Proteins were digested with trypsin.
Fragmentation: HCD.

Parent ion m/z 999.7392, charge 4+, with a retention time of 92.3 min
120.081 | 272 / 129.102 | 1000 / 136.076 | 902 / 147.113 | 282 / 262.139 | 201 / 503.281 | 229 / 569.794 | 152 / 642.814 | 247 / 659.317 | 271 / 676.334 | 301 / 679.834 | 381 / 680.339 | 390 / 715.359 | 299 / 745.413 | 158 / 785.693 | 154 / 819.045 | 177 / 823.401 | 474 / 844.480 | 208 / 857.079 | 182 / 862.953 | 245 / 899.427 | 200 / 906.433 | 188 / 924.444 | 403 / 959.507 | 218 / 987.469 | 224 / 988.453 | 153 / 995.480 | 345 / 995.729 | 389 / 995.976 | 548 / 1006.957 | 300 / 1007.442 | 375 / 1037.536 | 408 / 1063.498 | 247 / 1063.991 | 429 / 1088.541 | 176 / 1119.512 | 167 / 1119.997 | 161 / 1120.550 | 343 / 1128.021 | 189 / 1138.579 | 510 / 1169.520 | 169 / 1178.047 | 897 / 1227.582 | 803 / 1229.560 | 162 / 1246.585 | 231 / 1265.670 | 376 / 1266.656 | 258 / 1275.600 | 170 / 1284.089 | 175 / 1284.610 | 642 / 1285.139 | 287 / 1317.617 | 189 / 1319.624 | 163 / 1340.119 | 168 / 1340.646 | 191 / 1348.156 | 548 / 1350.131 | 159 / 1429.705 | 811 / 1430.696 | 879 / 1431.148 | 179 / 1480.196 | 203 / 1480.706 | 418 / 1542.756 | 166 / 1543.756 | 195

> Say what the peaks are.
147.113 = y1 +K | 262.139 = y2 +D | 503.281 = y4 +QL | 745.413 = y6 +NK | 844.480 = y7 +V | 959.507 = y8 +D | 1088.541 = y9 +E | 1317.617 = y11 +ND | 659.317 = y11^2 | 1006.957 = y16^2 | 1063.498 = y17^2 +L | 1178.047 = y19^2 +TQ | 785.693 = y19^3 | 1227.582 = y20^2 +V | 1319.624 = y22^2 +AL | 1348.156 = y23^2 +G | 1480.196 = y25^2 +TY | 676.334 = b6 | 823.401 = b7 +F | 924.444 = b8 +T | 1037.536 = b9 +L | 1138.579 = b10 +T | 569.794 = b10^2 | 679.834 = b12^2 +YG | 1429.705 = b13 +A | 715.359 = b13^2 | 129.102 = y1-18 | 1169.520 = y19-17^2 | 1275.600 = y21-17^2 | 906.433 = b8-18 | 1120.550 = b10-18 | 1284.610 = b11-17 | 642.814 = b11-17^2 | 1340.646 = b12-18 | 862.953 = b16-18^2 | 995.480 = precursor-17^4 | 120.081 = immonium F | 136.076 = immonium Y | 680.339 = b12^2 isotope | 995.729 = precursor-17^4 isotope | 995.976 = precursor-17^4 2nd isotope | 1063.991 = y17^2 isotope | 1430.696 = b13 isotope | 1480.706 = y25^2 isotope

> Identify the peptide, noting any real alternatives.
KMSSELFTLTYGALVTQLC[Carbamidomethyl]KDYENDEDVNKQLDK [0.99]

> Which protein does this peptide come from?
Trafficking protein particle complex subunit 3 (TRAPPC3, O43617), residues 13 to 46.

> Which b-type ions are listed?
b6, b7, b8, b9, b10, b12 and b13.

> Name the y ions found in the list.
y1, y2, y4, y6, y7, y8, y9, y11, y16, y17, y19, y20, y22, y23 and y25.

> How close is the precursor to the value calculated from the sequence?
The m/z should be 999.7368 in theory, so the error is +2.4 ppm.